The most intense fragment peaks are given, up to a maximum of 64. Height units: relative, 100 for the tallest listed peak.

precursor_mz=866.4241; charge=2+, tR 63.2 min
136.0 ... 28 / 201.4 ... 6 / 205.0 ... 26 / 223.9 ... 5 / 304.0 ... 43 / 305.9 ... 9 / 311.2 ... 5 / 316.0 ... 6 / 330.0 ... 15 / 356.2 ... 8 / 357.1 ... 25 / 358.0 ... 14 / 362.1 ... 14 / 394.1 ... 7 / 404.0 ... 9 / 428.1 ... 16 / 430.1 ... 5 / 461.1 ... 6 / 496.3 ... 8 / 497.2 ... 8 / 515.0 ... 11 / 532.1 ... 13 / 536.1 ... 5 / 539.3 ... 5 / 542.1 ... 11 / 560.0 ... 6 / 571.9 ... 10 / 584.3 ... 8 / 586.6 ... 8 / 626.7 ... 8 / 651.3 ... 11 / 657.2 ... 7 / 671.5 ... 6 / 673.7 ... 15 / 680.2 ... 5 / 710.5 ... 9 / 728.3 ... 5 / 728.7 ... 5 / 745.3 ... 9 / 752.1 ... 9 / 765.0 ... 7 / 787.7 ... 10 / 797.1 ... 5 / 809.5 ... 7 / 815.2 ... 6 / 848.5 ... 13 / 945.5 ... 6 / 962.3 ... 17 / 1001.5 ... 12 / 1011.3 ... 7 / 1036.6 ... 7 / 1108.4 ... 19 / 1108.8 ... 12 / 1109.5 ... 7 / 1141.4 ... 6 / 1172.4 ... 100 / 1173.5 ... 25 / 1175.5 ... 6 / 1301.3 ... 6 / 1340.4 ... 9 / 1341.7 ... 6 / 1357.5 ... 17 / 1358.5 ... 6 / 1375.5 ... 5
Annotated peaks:
  428.1 y4
  815.2 y8
  962.3 y9
  1172.4 y11
  586.6 y11 2+
  651.3 y12 2+
  1357.5 y13
  205.0 b2
  304.0 b3
  560.0 b6
  657.2 b7
  1175.5 b12
  1375.5 b14
  539.3 y5-H2O
  945.5 y9-NH3
  542.1 b6-H2O
  404.0 a5
  532.1 a6
  357.1 y3 or b4-H2O
  1173.5 y11 isotope
Call: GM[+15.9949]VAGQPLM[+15.9949]NGSEAPIK - almost certain
Chemical formula: C72H122N20O25S2
Calculated monoisotopic mass: 1730.8331 Da
Error: +0.3 ppm
Protein match: Large ribosomal subunit protein uL2 (rplB, Q0K622)
Location: 110-126
Order not fixed by the main ion series: G1-M2, N10-S12, P15-K17

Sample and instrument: Organism(s): Cupriavidus necator H16. Experimental condition: strain: H16 (ATCC 17699); material: cell pellet; medium: defined minimal medium DSM 55 modified. The proteins underwent trypsin digestion. Instrument of acquisition: Orbitrap Fusion Lumos. MS2 resolution: low (0.5 m/z tolerance).